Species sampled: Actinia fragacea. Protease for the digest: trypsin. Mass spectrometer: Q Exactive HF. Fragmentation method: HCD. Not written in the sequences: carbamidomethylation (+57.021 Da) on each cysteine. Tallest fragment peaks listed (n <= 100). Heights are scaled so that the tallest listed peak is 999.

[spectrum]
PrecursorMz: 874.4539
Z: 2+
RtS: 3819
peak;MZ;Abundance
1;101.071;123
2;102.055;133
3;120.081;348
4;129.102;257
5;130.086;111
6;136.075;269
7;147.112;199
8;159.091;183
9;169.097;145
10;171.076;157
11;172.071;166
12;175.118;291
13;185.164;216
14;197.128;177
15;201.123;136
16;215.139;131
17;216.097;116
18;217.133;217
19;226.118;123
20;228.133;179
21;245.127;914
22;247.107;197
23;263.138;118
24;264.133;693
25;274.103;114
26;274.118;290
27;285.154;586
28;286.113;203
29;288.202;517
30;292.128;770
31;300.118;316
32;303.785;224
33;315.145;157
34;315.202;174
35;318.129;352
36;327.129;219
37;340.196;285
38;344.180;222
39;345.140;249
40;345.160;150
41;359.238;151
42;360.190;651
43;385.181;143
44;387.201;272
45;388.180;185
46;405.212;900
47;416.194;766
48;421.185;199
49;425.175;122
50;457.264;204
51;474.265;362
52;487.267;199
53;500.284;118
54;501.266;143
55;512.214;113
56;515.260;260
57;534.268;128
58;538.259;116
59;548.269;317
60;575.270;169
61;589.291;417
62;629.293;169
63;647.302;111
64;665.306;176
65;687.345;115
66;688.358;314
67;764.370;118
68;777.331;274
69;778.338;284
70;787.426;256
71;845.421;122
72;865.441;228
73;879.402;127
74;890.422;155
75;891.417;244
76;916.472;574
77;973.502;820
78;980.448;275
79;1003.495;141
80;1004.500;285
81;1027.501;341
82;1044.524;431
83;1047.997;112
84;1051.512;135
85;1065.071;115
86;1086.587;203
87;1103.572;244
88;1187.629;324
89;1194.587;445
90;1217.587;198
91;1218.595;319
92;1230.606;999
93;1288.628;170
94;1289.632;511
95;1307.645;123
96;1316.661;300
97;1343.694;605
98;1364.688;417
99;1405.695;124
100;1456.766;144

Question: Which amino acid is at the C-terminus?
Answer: K (lysine).

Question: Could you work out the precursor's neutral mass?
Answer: The m/z less the proton mass (1.00728), all multiplied by 2, is 1746.893 Da.

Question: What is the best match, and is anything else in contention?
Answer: QYIIWQEVVDNNVK (99%)

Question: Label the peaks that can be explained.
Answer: [(1230.606, "y10"), (405.212, "b3"), (292.128, "b2"), (264.133, "a2"), (1343.694, "y11"), (916.472, "y8"), (1044.524, "y9"), (589.291, "y5"), (474.265, "y4"), (1027.501, "y9-NH3"), (688.358, "y6"), (274.118, "b2-H2O"), (387.201, "b3-H2O"), (136.075, "imm Y"), (129.102, "y1-H2O"), (787.426, "y7"), (865.441, "p-H2O^2"), (147.112, "y1"), (388.180, "b3-NH3"), (159.091, "imm W"), (1456.766, "y12"), (501.266, "b4-NH3"), (102.055, "imm E"), (101.071, "a1"), (500.284, "b4-H2O"), (687.345, "b5-NH3"), (130.086, "y1-NH3")]

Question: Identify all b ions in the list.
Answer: b2 and b3.

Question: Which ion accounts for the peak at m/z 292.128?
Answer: At m/z 292.128: b2, corresponding to the first 2 residues (QY), charge 1+.

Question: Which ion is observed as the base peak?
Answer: m/z 1230.606 is assigned as y10, that is, the last 10 residues (WQEVVDNNVK), charge 1+.